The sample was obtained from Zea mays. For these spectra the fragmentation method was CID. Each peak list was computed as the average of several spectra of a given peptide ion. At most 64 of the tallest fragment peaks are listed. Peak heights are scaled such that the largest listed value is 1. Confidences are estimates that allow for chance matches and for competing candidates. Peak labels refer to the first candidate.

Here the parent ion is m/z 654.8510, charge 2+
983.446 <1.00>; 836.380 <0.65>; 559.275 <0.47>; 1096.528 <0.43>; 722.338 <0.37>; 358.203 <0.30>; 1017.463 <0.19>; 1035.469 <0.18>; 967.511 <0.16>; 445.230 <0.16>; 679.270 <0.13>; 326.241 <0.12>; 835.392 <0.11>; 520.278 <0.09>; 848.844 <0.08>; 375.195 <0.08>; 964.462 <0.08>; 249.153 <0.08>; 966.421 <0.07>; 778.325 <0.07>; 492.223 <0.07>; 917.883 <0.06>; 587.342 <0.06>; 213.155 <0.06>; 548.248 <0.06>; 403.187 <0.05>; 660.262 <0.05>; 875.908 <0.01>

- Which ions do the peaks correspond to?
  y4 358.203 | y5 +S 445.230 | y6 +N 559.275 | y7 +Y 722.338 | y8 +N 836.380 | y9 +F 983.446 | y9 2+ 492.223 | y10 +I 1096.528 | b2 +VL 213.155 | b3 +I 326.241 | b5 +FN 587.342 | y9-NH3 966.421 | int(IFN) 375.195

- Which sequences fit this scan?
  VLIFNYNSPGGK
P(correct): 99%
Other candidates: -

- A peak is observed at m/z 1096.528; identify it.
  At m/z 1096.528 the ion is y10, which denotes the last 10 residues (IFNYNSPGGK), charge 1+.

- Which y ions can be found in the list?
  y4, y5, y6, y7, y8, y9 and y10.

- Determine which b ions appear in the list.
  b2, b3 and b5.